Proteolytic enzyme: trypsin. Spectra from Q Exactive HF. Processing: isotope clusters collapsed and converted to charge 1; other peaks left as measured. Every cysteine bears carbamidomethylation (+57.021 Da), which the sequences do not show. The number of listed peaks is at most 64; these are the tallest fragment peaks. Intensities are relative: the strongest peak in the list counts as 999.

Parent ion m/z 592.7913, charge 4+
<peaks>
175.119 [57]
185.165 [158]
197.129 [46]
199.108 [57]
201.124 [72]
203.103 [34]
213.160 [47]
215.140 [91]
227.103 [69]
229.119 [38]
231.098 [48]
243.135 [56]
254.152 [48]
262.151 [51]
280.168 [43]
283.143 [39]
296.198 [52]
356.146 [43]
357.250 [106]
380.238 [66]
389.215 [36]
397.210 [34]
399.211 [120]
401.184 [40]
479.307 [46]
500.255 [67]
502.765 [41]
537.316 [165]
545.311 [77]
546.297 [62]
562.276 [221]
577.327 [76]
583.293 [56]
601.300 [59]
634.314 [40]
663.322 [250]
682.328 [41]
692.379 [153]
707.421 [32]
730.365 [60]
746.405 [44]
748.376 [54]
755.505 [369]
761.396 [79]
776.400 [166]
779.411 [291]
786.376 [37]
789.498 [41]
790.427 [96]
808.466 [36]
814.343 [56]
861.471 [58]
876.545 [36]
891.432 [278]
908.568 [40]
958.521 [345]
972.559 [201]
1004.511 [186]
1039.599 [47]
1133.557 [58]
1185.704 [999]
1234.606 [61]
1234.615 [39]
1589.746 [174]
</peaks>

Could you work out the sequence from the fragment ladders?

Neutral mass 2367.136 Da (precursor m/z 592.7913, 4+).

The y ladder begins at 19.018 (water plus a proton) and is read from the C-terminus:
y1 175.119: +156.101 = R
y2 262.151: +87.032 = S
y3 399.211: +137.060 = H
y4 562.276: +163.065 = Y
y5 663.322: +101.046 = T
y6 776.400: +113.078 = L/I
y7 891.432: +115.032 = D
y8 1004.511: +113.079 = L/I
y9 1133.557: +129.046 = E
y10 1234.606: +101.049 = T
y ion 1589.746: +355.140 = a stretch of undetermined residues
The whole peptide (MH+) lies 778.40 above the last y ion, matching a stretch of undetermined residues

With a proton (1.007) as the starting point, the b ladder from the N-terminus reads:
b ion 545.311: +544.304 = a stretch of undetermined residues
b ion 692.379: +147.068 = F
b ion 779.411: +87.032 = S

Result: [544.304]FS[355.140]TELDLTYHSR, incomplete where a mass is shown. Mass does not tell L from I, so L stands for either.

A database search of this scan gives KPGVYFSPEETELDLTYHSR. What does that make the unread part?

Gap 544.304 -> KPGVY (544.301)
Gap 355.140 -> PEE (355.138)
The peptide's calculated mass is 2367.138 Da.

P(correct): 99%
Annotated peaks: 175.119 [y1] | 254.152 [internal-PGV] | 262.151 [y2] | 356.146 [internal-PEE] | 399.211 [y3] | 502.765 [y8²⁺] | 545.311 [b5] | 562.276 [y4] | 663.322 [y5] | 682.328 [y11²⁺] | 692.379 [b6] | 730.365 [b13-H2O²⁺] | 761.396 [b7-H2O] | 776.400 [y6] | 779.411 [b7] | 786.376 [y13-H2O²⁺] | 891.432 [y7] | 1004.511 [y8] | 1133.557 [y9] | 1234.606 [y10] | 1589.746 [y13]